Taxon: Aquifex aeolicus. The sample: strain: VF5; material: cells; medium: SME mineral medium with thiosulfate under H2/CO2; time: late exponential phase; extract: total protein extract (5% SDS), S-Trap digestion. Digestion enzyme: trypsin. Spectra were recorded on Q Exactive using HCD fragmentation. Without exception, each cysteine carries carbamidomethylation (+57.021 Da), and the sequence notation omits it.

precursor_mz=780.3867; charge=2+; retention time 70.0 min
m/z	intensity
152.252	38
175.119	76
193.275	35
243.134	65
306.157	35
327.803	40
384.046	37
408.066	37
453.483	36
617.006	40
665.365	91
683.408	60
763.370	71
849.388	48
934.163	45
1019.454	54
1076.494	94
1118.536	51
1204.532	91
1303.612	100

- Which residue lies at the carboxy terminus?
  Arginine, written R.

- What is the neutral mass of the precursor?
  Neutral mass = 2 × (m/z − 1.00728) = 1558.759 Da.

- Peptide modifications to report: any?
  Modifications to report: none.

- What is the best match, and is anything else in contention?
  KQVQGLENPMEMR (99%)

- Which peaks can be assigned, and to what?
  1303.612 = y11, 1076.494 = y9, 1204.532 = y10, 175.119 = y1, 1019.454 = y8, 306.157 = y2

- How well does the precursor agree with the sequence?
  Referenced to the computed m/z of 780.3871, the error is -0.5 ppm.

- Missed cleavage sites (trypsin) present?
  missed=1; after K1.